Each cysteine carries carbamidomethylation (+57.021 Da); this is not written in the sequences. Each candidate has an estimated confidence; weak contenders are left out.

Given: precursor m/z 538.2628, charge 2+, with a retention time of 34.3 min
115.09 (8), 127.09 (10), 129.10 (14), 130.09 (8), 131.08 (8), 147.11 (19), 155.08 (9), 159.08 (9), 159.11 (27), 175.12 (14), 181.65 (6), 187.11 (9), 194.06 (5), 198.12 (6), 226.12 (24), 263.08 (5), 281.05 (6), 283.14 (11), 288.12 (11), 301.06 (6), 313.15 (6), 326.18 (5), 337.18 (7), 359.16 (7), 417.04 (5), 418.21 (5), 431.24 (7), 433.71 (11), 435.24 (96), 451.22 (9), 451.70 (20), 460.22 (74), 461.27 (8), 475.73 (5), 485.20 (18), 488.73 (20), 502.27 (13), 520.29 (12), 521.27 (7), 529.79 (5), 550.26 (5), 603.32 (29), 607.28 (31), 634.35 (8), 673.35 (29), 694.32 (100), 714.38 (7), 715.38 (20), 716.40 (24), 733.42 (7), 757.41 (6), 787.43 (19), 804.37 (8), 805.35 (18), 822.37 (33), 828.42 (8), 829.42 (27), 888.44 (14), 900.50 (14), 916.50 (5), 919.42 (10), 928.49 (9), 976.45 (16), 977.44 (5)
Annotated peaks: 175.12 (y1); 435.24 (y3); 550.26 (y4); 607.28 (y5); 694.32 (y6); 822.37 (y7); 919.42 (y8); 460.22 (y8^2); 976.45 (y9); 488.73 (y9^2); 418.21 (y3-NH3); 804.37 (y7-H2O); 805.35 (y7-NH3); 451.22 (y8-H2O^2); 451.70 (y8-NH3^2); 129.10 (a2); 127.09 (internal-GP-CO); 155.08 (internal-GP); 198.12 (internal-PQ-CO); 226.12 (internal-PQ); 283.14 (internal-GPQ); 313.15 (internal-PQS); 485.20 (internal-PQSGD)
Putative peptide: VGPQSGDPYR
Confidence in the match: 0.99
Mods: none
Explained intensity: 55%
Cleavages seen: 8 of 9
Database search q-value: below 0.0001
Source protein: Probable DNA polymerase III subunit delta (holA, P71730)
Probably co-isolated: SAEALTAQAGR [z=2] - 159.08 (b2); 288.12 (b3); 359.16 (b4); 431.24 (y4); 502.27 (y5); 603.32 (y6); 716.40 (y7)

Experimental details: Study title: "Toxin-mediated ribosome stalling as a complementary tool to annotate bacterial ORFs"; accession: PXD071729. The sample analysed here came from Mycobacterium tuberculosis H37Rv. The enzyme used for digestion was trypsin. MS instrument: Orbitrap Eclipse.